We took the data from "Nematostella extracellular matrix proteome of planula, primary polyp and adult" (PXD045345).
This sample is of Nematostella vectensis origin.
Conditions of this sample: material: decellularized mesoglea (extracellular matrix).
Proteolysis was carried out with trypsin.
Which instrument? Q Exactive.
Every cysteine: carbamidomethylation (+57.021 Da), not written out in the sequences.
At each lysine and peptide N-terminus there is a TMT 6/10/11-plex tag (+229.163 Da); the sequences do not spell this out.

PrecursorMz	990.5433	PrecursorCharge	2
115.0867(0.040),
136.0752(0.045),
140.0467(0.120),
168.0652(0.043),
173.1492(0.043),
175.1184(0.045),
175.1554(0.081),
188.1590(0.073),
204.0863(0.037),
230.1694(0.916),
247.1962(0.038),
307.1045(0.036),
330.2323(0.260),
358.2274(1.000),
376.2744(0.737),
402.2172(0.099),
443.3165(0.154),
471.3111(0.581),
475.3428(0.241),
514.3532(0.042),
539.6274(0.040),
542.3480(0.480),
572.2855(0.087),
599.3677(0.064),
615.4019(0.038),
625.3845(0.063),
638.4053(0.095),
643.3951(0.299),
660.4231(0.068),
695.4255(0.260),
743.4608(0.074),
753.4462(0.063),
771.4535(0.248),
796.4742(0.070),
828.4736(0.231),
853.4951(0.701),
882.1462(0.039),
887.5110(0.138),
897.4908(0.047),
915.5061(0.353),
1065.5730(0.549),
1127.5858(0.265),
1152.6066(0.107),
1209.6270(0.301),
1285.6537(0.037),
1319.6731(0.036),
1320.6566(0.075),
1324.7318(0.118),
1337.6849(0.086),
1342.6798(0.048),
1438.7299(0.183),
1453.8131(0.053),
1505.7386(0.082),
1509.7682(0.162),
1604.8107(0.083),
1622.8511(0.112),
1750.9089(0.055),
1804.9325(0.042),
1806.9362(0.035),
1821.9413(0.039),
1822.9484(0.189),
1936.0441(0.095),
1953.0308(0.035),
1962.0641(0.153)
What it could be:
* QIATQGSPDGTGYVK (confident)
Modifications: only the fixed ones
Calculated mass: 1979.0730 Da
Precursor error: -0.5 ppm
Intensity explained: 84%
Backbone bonds with an ion: 13 of 14
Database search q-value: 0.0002
Species: Nematostella vectensis
Order not fixed by the main ion series: P8-D9
Peaks accounted for: 136.08 is Y immonium; 230.17 is intact tag; 330.23 is a1; 358.23 is b1; 376.27 is y1; 443.32 is a2; 471.31 is b2; 475.34 is y2; 514.35 is a3; 542.35 is b3; 615.40 is a4; 625.38 is b4-H2O; 638.41 is y3; 643.40 is b4; 695.43 is y4; 743.46 is a5; 753.45 is b5-H2O; 771.45 is b5; 796.47 is y5; 828.47 is b6; 853.50 is y6; 887.51 is a7; 897.49 is b7-H2O; 915.51 is b7; 1065.57 is y8; 1127.59 is b9; 1152.61 is y9; 1209.63 is y10; 1285.65 is b11; 1319.67 is y11-H2O; 1320.66 is y11-NH3; 1337.68 is y11; 1342.68 is b12; 1438.73 is y12; 1505.74 is b13; 1509.77 is y13; 1604.81 is b14; 1622.85 is y14